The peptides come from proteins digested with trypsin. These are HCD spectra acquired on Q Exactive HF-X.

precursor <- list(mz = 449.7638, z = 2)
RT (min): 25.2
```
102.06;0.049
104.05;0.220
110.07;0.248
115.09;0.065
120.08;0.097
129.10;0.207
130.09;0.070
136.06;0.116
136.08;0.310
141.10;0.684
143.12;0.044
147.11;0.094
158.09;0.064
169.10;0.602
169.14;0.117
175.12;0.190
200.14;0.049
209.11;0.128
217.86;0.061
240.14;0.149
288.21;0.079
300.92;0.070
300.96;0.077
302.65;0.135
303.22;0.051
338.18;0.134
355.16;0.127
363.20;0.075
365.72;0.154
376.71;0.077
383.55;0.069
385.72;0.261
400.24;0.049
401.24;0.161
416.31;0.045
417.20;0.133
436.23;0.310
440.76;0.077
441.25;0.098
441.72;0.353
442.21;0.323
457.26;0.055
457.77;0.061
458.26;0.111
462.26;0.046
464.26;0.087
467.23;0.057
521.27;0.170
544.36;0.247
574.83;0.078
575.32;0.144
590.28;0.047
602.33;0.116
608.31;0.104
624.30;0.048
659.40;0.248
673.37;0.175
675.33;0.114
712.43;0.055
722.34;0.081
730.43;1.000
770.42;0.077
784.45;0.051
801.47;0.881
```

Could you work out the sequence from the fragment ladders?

From precursor m/z 449.7638 and charge 2+, the neutral mass comes to 897.513 Da.

y series, C-terminal end first, starting from the mass of water plus a proton (19.018):
y1 147.11: +128.09 = K
y2 303.22: +156.11 = R
y4 544.36: +241.14 = tentatively L/I + Q, order unknown
y? 730.43: +186.07 = tentatively W, or A + D, or E + G, order unknown
y? 801.47: +71.04 = A
From the last y ion to the intact peptide (MH+): 97.05 = P

b ladder as read from the N-terminus, with a proton (1.007) as the base:
b2 169.10: +168.09 = tentatively A + P, order unknown
b3 240.14: +71.04 = A
b4 355.16: +115.02 = D

Result: PAAD[241.14 Da]RK, incomplete where a mass is shown.

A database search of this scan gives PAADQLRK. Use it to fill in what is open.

- QL: calculated 241.143, observed 241.14
Peptide mass: 897.503 Da (calculated).

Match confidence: near certain
Fragment assignments: 147.11 = y1; 303.22 = y2; 544.36 = y4; 730.43 = y6; 365.72 = y6(2+); 801.47 = y7; 401.24 = y7(2+); 169.10 = b2; 240.14 = b3; 355.16 = b4; 376.71 = b7(2+); 129.10 = y1-H2O; 130.09 = y1-NH3; 784.45 = y7-NH3; 141.10 = a2; 440.76 = parent-H2O(2+); 441.25 = parent-NH3(2+)